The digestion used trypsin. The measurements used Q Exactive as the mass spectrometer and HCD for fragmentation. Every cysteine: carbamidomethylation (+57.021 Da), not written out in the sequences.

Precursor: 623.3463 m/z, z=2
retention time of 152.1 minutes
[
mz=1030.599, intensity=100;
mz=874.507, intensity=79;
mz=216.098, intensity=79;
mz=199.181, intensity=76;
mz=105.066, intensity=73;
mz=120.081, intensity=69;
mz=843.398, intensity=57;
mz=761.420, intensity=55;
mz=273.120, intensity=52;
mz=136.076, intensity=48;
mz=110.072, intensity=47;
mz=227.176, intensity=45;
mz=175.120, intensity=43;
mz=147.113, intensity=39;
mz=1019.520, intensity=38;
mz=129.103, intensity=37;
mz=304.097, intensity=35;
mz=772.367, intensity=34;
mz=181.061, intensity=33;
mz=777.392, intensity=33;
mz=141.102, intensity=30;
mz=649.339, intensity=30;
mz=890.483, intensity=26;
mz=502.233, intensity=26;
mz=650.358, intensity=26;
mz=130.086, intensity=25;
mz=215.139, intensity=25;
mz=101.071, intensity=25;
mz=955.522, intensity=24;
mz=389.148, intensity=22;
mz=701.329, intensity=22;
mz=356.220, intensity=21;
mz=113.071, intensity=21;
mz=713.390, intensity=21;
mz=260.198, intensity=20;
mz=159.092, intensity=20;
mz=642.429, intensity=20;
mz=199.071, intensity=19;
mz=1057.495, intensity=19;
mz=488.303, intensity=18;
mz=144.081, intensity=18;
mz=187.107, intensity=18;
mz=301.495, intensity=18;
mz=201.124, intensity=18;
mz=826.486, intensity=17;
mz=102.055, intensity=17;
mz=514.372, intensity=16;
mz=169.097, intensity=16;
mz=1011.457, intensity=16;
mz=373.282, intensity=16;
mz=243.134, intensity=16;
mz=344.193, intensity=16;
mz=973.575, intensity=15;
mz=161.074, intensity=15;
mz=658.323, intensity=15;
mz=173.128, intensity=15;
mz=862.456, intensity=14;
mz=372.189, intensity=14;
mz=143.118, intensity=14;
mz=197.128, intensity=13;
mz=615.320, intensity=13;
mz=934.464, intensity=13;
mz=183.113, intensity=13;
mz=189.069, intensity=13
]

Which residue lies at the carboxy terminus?
Arginine, i.e. R.

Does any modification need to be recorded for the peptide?
Yes. To report: oxidation on M9.

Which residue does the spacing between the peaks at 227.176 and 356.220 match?
Observed 129.044, residue mass 129.043, matched to glutamate (E).

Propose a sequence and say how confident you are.
LLELQDLVM[Oxidation]R
Certainty: 99%

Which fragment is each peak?
mz,ion
101.071,imm. Q
102.055,imm. E
175.120,y1
199.181,a2
227.176,b2
356.220,b3
649.339,y5
777.392,y6
826.486,y7-CH4SO
890.483,y7
955.522,y8-CH4SO
1019.520,y8